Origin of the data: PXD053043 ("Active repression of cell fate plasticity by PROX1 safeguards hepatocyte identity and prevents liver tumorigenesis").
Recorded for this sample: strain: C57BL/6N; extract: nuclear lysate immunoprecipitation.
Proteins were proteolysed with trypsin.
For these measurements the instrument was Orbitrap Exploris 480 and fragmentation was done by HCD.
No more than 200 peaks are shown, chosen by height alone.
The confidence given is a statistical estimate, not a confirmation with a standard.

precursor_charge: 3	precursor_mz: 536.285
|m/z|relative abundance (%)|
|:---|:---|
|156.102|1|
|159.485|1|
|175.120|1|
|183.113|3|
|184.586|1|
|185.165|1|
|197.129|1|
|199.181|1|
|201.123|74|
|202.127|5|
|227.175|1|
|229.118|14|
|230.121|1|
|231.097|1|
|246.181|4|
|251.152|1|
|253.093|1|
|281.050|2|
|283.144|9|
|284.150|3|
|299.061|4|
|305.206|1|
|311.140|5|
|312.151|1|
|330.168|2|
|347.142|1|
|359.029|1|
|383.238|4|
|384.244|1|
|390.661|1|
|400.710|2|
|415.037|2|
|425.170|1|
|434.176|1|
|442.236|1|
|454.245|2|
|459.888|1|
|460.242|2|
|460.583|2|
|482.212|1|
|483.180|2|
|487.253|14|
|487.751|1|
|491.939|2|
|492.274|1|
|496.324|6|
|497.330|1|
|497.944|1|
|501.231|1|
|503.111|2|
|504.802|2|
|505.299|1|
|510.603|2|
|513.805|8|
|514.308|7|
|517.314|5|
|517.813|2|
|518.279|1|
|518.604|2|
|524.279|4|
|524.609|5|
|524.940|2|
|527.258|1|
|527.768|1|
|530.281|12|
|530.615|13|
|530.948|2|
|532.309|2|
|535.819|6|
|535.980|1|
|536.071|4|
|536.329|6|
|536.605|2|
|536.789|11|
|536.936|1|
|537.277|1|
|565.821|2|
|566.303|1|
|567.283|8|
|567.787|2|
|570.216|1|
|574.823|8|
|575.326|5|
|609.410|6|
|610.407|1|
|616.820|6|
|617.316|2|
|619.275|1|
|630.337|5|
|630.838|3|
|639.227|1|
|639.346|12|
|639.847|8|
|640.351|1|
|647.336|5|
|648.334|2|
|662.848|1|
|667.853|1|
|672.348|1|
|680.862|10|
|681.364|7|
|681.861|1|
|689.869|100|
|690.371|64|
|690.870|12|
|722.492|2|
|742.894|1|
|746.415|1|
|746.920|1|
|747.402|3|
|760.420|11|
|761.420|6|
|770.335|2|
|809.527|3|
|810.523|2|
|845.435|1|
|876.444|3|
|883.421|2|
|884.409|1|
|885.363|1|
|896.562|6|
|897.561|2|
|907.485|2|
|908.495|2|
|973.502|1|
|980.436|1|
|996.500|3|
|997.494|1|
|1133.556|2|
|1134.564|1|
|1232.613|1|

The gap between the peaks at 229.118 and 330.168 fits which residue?
A gap of 101.050 fits threonine (T), residue mass 101.048.

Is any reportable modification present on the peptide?
Negative.

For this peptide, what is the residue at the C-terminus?
Lysine, written K.

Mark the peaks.
y2 +VK = 246.181, y3 +H = 383.238, y4 +L = 496.324, y5 +L = 609.410, y5^2+ = 305.206, y6 +L = 722.492, y7 +S = 809.527, y8 +S = 896.562, y9^2+ +H = 517.314, y10^2+ +D = 574.823, y11^2+ +E = 639.346, y12^2+ +T = 689.869, y13^2+ +L = 746.415, y13^3+ = 497.944, b2 +DL = 229.118, b3 +T = 330.168, b8 = 885.363, y10-H2O^2+ = 565.821, y10-NH3^2+ = 566.303, y11-H2O^2+ = 630.337, y12-H2O^2+ = 680.862, b3-H2O = 312.151, b6-H2O^2+ = 347.142, b7-H2O^2+ = 390.661, b8-H2O^2+ = 434.176, b9-H2O = 980.436, a2 = 201.123, prec-H2O^3+ = 530.281, prec-NH3^3+ = 530.615, internal LL-CO = 199.181, internal LL = 227.175, internal TE = 231.097, internal LH = 251.152, internal DH = 253.093, a2 M+1 = 202.127, b2 M+1 = 230.121, y3 M+1 = 384.244, y4 M+1 = 497.330, y9^2+ M+1 = 517.813, prec-NH3^3+ M+1 = 530.948, y10^2+ M+1 = 575.326, y11-H2O^2+ M+1 = 630.838, y11^2+ M+1 = 639.847, y11^2+ M+2 = 640.351, y12-H2O^2+ M+1 = 681.364, y12-H2O^2+ M+2 = 681.861, y12^2+ M+1 = 690.371, y12^2+ M+2 = 690.870, y13^2+ M+1 = 746.920, y7 M+1 = 810.523, y8 M+1 = 897.561

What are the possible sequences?
DLTEDHSSLLLHVK, 99%